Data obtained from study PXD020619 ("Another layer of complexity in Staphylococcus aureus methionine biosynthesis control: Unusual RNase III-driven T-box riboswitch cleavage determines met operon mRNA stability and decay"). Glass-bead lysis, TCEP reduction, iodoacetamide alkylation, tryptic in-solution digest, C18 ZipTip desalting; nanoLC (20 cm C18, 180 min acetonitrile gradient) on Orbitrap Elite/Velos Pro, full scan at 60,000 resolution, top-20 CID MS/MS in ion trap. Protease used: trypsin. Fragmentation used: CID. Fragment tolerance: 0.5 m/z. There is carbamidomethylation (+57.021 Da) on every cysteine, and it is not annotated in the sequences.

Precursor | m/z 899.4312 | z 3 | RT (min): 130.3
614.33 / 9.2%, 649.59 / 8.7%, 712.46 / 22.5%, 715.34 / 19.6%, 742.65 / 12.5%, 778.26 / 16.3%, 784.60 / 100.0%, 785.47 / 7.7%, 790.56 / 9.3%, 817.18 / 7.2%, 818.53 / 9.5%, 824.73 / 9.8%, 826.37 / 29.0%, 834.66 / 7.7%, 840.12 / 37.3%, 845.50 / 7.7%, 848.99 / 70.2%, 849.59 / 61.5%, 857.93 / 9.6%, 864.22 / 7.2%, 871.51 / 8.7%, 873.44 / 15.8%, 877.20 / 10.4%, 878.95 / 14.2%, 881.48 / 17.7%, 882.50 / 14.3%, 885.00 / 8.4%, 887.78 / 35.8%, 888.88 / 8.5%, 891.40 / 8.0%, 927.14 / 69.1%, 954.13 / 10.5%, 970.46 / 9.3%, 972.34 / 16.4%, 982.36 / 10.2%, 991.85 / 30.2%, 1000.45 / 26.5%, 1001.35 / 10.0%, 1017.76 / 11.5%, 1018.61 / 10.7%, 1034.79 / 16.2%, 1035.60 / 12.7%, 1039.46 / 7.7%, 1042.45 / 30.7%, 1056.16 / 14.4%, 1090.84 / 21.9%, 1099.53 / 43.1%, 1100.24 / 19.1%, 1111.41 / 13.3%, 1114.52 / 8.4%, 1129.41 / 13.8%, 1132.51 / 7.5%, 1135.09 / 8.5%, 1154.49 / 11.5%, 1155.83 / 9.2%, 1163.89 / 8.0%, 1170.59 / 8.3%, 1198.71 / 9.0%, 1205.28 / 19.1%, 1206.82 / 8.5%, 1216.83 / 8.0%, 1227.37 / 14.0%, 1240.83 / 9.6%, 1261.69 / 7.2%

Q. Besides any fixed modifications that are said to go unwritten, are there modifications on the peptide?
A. Yes, it is modified: cyclisation to pyroglutamate on the N-terminus.

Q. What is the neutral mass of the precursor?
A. In daltons, 2695.272, from (m/z − 1.00728) × 3.

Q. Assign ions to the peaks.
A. 742.65 = y(6) | 970.46 = y(8) | 1206.82 = y(10) | 784.60 = y(13) 2+ | 848.99 = y(14) 2+ | 927.14 = y(16) 2+ | 991.85 = y(17) 2+ | 1042.45 = y(18) 2+ | 1099.53 = y(19) 2+ | 1135.09 = y(20) 2+ | 715.34 = b(7) | 1000.45 = b(10) | 1129.41 = b(11) | 864.22 = b(16) 2+ | 1034.79 = b(19) 2+ | 1155.83 = b(21) 2+ | 1205.28 = b(22) 2+ | 1261.69 = b(23) 2+ | 826.37 = b(8)-H2O | 1111.41 = b(11)-H2O | 1001.35 = b(10) isotope

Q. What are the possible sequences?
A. [-17.0265]-QNDSADTEGVEPTYHVLDLQNVLR
ID confidence: high
Lower-ranked matches: none in contention